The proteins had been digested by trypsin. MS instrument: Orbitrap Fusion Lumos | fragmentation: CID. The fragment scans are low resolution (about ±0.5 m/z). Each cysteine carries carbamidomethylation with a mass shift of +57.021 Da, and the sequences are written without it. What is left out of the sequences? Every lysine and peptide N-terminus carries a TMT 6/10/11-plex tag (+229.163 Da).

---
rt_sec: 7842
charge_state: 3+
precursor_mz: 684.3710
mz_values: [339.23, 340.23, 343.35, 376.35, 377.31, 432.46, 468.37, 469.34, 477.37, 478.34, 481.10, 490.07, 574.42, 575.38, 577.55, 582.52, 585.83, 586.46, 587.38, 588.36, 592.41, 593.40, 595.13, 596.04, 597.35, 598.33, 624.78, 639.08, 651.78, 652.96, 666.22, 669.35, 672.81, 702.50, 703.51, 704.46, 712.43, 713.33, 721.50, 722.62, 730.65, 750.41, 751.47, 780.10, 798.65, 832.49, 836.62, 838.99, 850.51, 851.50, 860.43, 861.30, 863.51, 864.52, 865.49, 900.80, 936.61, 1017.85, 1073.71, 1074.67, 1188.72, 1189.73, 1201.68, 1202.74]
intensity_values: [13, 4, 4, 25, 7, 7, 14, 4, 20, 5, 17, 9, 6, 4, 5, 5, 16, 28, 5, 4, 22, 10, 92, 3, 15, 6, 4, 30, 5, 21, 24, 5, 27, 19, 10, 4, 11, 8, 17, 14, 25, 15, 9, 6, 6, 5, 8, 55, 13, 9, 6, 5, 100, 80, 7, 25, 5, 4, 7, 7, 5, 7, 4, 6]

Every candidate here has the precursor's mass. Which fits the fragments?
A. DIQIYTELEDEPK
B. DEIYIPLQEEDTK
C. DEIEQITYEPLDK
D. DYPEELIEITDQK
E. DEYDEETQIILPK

B, peptide DEIYIPLQEEDTK.

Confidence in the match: very strong
Marked peaks: y1 = 376.35; y1 13C = 377.31; y2 = 477.37; y2 13C = 478.34; y6^2 = 490.07; y3-18 = 574.42; y8-18^2 = 585.83; y3 = 592.41; y3 13C = 593.40; y8^2 = 595.13; b9^2 = 666.22; y4 = 721.50; b10^2 = 730.65; b4 = 750.41; b4 13C = 751.47; y5-18 = 832.49; y5 = 850.51; y5 13C = 851.50; b5 = 863.51; b7 = 1073.71; y8 = 1188.72; b8 = 1201.68